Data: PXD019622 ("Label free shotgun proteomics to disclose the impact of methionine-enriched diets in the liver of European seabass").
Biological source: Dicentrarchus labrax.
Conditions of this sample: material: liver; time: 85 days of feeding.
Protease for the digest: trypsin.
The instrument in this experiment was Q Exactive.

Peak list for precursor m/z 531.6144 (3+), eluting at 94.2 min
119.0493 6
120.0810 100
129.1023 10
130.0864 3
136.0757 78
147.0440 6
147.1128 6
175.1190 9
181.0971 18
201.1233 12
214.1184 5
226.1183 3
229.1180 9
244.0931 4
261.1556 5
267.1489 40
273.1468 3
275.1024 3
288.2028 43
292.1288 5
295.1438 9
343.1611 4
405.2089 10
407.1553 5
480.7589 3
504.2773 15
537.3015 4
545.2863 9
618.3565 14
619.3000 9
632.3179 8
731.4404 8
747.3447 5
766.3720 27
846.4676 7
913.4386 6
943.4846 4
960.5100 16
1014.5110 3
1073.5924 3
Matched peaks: 175.12 [y1], 288.20 [y2], 618.36 [y5], 731.44 [y6], 846.47 [y7], 960.51 [y8], 480.76 [y8 2+], 1073.59 [y9], 537.30 [y9 2+], 292.13 [b2], 407.16 [b3], 943.48 [y8-NH3], 275.10 [b2-NH3], 343.16 [internal IND], 136.08 [imm(Y)]
Proposed peptides:
#1 YQDLINDISKDIR: firm, 99%
Modifications: none
Mass error: +0.5 ppm
Intensity explained: 39%
Cleavages seen: 9 of 12
Organism: Dicentrarchus labrax
Apparently also in the isolation window: FFFDVGSNK/2 at m/z 530.76, with 147.11 [y1], 261.16 [y2], 295.14 [b2], 405.21 [y4], 504.28 [y5], 619.30 [y6], 766.37 [y7], 913.44 [y8]